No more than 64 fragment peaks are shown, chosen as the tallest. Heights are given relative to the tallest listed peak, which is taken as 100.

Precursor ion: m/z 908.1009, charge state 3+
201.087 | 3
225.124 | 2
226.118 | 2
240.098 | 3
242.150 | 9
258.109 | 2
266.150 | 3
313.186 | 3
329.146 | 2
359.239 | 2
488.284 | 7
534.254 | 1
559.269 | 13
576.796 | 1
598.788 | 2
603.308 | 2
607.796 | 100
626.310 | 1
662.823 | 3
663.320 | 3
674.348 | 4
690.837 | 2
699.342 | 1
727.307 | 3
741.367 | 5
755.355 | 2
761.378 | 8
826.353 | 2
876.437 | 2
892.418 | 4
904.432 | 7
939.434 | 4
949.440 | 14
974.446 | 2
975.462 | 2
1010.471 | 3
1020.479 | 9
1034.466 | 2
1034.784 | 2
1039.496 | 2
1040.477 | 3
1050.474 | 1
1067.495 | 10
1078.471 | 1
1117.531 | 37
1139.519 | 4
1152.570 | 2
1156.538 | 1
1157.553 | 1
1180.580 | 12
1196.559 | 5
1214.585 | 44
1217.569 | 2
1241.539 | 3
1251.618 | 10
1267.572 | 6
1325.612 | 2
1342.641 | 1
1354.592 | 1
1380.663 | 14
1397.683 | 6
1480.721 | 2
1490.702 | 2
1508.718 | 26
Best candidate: LQASGFHYYLAEQPPAGMSADEALR, very high, 99%
PTMs: none; Elemental formula: C121H180N32O38S; Calculated monoisotopic mass: 2721.2857 Da; Matched intensity: 87%; Bond coverage: 18 of 24; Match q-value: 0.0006; Observed mass: 2721.281 Da
What each peak is: y12++ at 607.80, y12 at 1214.59, y11 at 1117.53, b13 at 1508.72, b12 at 1380.66, y9 at 949.44, y11++ at 559.27, b10 at 1180.58, b11 at 1251.62, b9 at 1067.50, y10 at 1020.48, b2 at 242.15, y7 at 761.38, b8 at 904.43, y4 at 488.28, b7 at 741.37, y8 at 892.42, y6 at 674.35, int. PPA at 266.15, int. AE at 201.09, int. EQ-H2O at 240.10, y13-H2O++ M+1 at 663.32, y13-H2O++ at 662.82, b3 at 313.19, b12++ at 690.84, y13-NH3 at 1325.61, a9 at 1039.50, a13 at 1480.72, y3 at 359.24, b2-NH3 at 225.12, int. EQ at 258.11, int. QP at 226.12, int. AEQ at 329.15, y5 at 603.31, a8 at 876.44, b13-H2O at 1490.70, y12-H2O++ at 598.79, b11++ at 626.31, b9++ at 534.25, y13 at 1342.64, b9-NH3 at 1050.47

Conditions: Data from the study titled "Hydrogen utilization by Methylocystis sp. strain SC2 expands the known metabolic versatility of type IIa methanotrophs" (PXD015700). The sample was prepared from Methylocystis hydrogenophila. Sample conditions: strain: SC2; material: cells. Proteins were proteolysed with trypsin. Acquisition instrument: Q Exactive.